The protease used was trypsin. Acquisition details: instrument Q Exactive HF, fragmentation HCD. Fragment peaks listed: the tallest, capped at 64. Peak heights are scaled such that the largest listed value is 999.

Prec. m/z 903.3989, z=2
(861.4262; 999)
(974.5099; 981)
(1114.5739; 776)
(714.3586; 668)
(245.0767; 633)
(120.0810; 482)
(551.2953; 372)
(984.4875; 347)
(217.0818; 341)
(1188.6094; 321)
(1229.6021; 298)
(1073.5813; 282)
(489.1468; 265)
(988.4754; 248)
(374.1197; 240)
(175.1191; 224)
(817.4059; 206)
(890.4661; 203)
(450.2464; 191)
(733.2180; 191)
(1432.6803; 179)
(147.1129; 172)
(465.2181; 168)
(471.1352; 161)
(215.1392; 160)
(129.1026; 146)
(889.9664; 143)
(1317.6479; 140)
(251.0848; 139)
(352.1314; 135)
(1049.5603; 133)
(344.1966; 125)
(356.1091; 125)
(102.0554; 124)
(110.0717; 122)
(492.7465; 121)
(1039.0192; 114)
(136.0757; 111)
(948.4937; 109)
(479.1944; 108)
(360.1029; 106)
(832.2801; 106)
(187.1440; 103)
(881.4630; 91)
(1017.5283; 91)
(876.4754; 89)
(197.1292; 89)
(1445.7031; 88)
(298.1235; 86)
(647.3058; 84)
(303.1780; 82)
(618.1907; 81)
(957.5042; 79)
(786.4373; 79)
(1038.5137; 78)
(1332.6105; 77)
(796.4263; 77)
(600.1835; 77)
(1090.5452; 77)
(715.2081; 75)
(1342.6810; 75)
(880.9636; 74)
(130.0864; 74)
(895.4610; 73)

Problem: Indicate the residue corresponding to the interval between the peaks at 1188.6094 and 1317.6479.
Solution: A difference of 129.0385 is observed; it matches glutamate (E), residue mass 129.0426.

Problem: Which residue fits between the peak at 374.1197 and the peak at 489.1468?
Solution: Between the peaks lies a gap of 115.0271, matching aspartate (D), for which the residue mass is 115.0269.

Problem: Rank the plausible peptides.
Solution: DEEDEDVLFYTFQR (0.99)

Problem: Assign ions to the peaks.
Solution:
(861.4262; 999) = y6
(974.5099; 981) = y7
(1114.5739; 776) = unknown
(714.3586; 668) = y5
(245.0767; 633) = b2
(120.0810; 482) = imm. F
(551.2953; 372) = y4
(984.4875; 347) = unknown
(217.0818; 341) = a2
(1188.6094; 321) = y9
(1229.6021; 298) = unknown
(1073.5813; 282) = y8
(489.1468; 265) = b4
(988.4754; 248) = unknown
(374.1197; 240) = b3
(175.1191; 224) = y1
(817.4059; 206) = unknown
(890.4661; 203) = unknown
(450.2464; 191) = y3
(733.2180; 191) = b6
(1432.6803; 179) = y11
(147.1129; 172) = unknown
(465.2181; 168) = unknown
(471.1352; 161) = b4-H2O
(215.1392; 160) = unknown
(129.1026; 146) = unknown
(889.9664; 143) = unknown
(1317.6479; 140) = y10
(251.0848; 139) = unknown
(352.1314; 135) = unknown
(1049.5603; 133) = unknown
(344.1966; 125) = unknown
(356.1091; 125) = b3-H2O
(102.0554; 124) = imm. E
(110.0717; 122) = unknown
(492.7465; 121) = unknown
(1039.0192; 114) = unknown
(136.0757; 111) = imm. Y
(948.4937; 109) = unknown
(479.1944; 108) = unknown
(360.1029; 106) = int(DED)
(832.2801; 106) = b7
(187.1440; 103) = unknown
(881.4630; 91) = unknown
(1017.5283; 91) = unknown
(876.4754; 89) = unknown
(197.1292; 89) = unknown
(1445.7031; 88) = unknown
(298.1235; 86) = unknown
(647.3058; 84) = unknown
(303.1780; 82) = y2
(618.1907; 81) = b5
(957.5042; 79) = unknown
(786.4373; 79) = unknown
(1038.5137; 78) = unknown
(1332.6105; 77) = unknown
(796.4263; 77) = unknown
(600.1835; 77) = b5-H2O
(1090.5452; 77) = unknown
(715.2081; 75) = b6-H2O
(1342.6810; 75) = unknown
(880.9636; 74) = unknown
(130.0864; 74) = unknown
(895.4610; 73) = unknown

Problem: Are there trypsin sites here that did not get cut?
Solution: The peptide contains none.

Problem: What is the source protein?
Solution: Prolyl endopeptidase-like (Prepl, Q8C167), residues 208 to 221.